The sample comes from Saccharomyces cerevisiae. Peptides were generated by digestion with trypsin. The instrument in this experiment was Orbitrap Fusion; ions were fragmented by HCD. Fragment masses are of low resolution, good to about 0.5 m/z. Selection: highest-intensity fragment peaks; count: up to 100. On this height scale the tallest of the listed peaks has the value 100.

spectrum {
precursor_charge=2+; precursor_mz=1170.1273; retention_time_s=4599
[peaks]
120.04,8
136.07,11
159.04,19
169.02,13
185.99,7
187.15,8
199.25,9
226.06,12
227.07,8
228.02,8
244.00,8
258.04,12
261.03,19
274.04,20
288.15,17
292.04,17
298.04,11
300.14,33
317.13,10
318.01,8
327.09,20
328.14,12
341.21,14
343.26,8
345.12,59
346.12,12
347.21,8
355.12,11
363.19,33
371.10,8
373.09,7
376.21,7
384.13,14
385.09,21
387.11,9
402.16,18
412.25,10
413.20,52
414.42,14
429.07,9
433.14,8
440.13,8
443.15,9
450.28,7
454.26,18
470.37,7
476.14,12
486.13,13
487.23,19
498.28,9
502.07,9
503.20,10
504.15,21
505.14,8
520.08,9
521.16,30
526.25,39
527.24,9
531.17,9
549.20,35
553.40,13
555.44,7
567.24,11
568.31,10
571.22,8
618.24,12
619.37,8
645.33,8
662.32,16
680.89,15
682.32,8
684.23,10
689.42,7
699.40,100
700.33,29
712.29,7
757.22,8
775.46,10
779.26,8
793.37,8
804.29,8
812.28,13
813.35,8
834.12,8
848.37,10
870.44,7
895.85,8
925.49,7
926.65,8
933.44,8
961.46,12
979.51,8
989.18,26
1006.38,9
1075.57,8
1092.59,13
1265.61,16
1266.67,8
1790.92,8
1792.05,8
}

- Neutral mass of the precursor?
  The value is 2338.240 Da, the product of (m/z − 1.00728) and 2.

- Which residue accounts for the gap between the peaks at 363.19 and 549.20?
  Delta = 186.01; match: tryptophan (W) (residue mass 186.08).

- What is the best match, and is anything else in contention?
  GFSAWPAMIIPNELIPDNILK
Estimated confidence: 0.99

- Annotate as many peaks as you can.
  y6 = 699.40, b4-H2O = 345.12, b5 = 549.20, b4 = 363.19, a5 = 521.16, y6 iso1 = 700.33, y17++ = 989.18, b3-H2O = 274.04, immonium W = 159.04, y4 = 487.23, b3 = 292.04, y11 = 1265.61, y7 or y14++ = 812.28, a6 = 618.24, b9 = 961.46, y3-H2O = 355.12, b8 = 848.37, b5-H2O = 531.17, immonium F = 120.04, y11 iso1 = 1266.67, y16++ = 895.85, a9 = 933.44, y16 iso1 = 1792.05, y6-NH3 = 682.32, y16 = 1790.92, a7 = 689.42, y3 = 373.09, y8 = 925.49, y4-NH3 = 470.37

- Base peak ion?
  Peak m/z 699.40 -> y6: the last 6 residues (PDNILK), charge 1+.

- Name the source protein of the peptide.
  ISWI one complex protein 4 (IOC4, Q04213), residues 18 to 38.